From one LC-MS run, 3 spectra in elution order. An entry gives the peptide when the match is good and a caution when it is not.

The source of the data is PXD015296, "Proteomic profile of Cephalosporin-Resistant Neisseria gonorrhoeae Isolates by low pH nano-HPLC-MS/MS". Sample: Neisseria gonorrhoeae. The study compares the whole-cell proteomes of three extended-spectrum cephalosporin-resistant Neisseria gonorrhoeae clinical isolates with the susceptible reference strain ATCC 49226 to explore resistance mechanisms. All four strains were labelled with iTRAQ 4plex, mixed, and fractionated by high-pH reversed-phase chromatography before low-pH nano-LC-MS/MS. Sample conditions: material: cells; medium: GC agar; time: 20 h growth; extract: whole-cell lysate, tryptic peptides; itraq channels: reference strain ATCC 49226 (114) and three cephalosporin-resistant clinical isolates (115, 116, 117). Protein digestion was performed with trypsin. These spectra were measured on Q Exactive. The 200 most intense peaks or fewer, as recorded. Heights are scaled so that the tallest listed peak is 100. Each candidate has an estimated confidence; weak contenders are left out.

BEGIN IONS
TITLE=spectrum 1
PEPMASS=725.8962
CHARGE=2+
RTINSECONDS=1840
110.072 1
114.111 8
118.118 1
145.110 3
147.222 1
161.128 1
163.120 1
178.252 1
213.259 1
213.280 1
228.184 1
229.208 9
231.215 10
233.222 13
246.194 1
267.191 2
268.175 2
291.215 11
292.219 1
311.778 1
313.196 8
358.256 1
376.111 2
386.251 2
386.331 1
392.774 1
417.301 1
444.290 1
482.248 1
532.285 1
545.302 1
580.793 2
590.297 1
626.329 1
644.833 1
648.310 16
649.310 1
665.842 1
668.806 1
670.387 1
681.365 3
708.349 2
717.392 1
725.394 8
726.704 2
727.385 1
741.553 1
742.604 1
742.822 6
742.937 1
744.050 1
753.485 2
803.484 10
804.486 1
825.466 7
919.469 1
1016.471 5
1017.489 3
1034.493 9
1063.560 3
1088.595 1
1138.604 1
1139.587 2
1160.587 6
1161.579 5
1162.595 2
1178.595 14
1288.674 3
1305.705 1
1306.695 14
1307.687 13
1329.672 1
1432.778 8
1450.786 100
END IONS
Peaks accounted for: tag reporter at 114.111, whole tag at 145.110, y1 at 291.215, y1 M+1 at 292.219, b1 at 417.301, b8 2+ at 580.793, y4 at 648.310, y4 M+1 at 649.310, precursor-NH3 2+ at 717.392, b5 at 803.484, b5 M+1 at 804.486, y8-H2O at 1016.471, y8 at 1034.493, b8 at 1160.587, precursor at 1450.786
Assignment: [iTRAQ4plex]-K[iTRAQ4plex]SLADYGDK[iTRAQ4plex] and a sodium ion in place of a proton (+21.982 Da), position not fixed by the fragments
Estimated probability: 35%
Other possibilities: -

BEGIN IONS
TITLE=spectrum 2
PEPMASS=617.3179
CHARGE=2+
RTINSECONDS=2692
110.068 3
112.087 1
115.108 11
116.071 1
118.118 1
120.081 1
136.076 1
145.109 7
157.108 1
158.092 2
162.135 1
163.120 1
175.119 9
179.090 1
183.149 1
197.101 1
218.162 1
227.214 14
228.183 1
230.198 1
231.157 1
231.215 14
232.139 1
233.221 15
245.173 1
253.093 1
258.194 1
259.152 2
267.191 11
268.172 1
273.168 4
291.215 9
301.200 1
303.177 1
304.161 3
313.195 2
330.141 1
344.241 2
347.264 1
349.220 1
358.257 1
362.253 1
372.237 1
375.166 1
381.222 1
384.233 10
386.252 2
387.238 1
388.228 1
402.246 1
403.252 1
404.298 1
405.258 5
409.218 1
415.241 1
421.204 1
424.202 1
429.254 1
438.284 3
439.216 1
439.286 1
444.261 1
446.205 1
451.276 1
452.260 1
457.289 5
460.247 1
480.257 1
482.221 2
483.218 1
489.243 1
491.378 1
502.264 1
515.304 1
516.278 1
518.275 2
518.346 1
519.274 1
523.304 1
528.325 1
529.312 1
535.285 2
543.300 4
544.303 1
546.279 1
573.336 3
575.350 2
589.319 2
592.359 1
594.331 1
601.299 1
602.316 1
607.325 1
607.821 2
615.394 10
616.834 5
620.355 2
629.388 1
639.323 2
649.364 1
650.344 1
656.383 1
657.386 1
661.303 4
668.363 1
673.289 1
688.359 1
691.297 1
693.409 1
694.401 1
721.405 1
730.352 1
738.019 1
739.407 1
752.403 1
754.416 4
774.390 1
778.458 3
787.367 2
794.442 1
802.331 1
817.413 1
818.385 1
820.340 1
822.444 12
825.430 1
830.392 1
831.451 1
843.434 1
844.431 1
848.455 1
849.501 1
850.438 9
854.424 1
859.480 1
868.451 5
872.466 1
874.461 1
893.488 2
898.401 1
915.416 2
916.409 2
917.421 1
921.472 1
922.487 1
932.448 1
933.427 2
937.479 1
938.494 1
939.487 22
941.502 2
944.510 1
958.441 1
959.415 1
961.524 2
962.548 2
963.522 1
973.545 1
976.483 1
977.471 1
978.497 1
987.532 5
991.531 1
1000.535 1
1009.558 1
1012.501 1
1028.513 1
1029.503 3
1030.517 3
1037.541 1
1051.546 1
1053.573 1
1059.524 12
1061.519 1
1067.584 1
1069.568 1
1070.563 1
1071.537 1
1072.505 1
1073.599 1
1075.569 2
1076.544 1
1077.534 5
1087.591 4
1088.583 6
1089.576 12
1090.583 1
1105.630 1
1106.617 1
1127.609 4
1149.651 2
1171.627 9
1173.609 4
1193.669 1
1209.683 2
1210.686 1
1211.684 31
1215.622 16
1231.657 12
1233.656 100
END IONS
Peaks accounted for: no ion series assigned
Assignment: no peptide assigned

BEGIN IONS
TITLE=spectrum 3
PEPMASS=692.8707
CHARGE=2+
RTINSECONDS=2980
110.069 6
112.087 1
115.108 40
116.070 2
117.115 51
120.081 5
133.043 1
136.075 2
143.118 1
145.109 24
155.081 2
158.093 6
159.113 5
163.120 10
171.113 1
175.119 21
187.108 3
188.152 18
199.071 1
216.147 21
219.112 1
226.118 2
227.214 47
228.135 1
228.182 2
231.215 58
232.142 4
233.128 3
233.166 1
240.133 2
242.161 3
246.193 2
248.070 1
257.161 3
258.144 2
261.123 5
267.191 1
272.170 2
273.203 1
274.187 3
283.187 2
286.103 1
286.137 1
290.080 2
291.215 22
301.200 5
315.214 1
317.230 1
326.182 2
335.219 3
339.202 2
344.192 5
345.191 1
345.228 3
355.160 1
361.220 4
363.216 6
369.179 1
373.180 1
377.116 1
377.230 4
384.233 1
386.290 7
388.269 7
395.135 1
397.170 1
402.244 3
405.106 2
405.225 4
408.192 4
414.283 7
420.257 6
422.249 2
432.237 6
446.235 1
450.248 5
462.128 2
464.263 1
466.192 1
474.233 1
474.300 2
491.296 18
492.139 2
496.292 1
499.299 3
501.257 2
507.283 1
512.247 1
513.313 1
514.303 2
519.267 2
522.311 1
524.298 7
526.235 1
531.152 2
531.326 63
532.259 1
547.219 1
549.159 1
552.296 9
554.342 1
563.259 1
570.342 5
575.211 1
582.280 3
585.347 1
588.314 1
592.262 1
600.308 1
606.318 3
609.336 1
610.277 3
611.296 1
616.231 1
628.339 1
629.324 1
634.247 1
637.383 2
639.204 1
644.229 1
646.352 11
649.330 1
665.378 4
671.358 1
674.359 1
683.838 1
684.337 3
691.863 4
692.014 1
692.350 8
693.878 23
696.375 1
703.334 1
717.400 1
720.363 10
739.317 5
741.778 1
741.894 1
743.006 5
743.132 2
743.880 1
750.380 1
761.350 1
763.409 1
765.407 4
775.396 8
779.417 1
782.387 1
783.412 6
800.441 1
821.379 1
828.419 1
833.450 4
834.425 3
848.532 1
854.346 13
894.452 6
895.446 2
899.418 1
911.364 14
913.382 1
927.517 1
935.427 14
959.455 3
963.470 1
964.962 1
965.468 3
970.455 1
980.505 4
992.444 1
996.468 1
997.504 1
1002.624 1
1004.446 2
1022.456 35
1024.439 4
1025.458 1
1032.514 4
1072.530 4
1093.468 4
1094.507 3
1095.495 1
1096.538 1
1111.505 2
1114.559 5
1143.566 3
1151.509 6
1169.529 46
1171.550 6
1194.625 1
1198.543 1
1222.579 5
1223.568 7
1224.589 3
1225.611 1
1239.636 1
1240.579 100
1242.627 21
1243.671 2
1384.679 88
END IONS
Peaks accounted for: tag reporter at 115.108, tag reporter at 117.115, immonium F at 120.081, immonium Y at 136.075, whole tag at 145.109, b1 at 242.161, y1-H2O at 273.203, y1-NH3 at 274.187, y1 at 291.215, a2 at 377.230, y2-H2O at 402.244, b2 at 405.225, y2 at 420.257, y3 at 491.296, a3 at 524.298, b3 at 552.296, y4-H2O at 588.314, y4 at 606.318, a4 at 637.383, b4 at 665.378, y5-NH3 at 703.334, y5 at 720.363, b5 at 779.417, y6 at 833.450, b6 at 894.452, y7-NH3 at 963.470, b7 at 965.468, y7 at 980.505, b8 at 1094.507, y8 at 1143.566
Assignment: [iTRAQ4plex]-PYFINDAEK[iTRAQ4plex]
Estimated probability: 90%
Other possibilities: -
Formula: C59[13C]6H97N13[15N]2O18 | Precursor error: -0.7 ppm | Matched intensity: 21%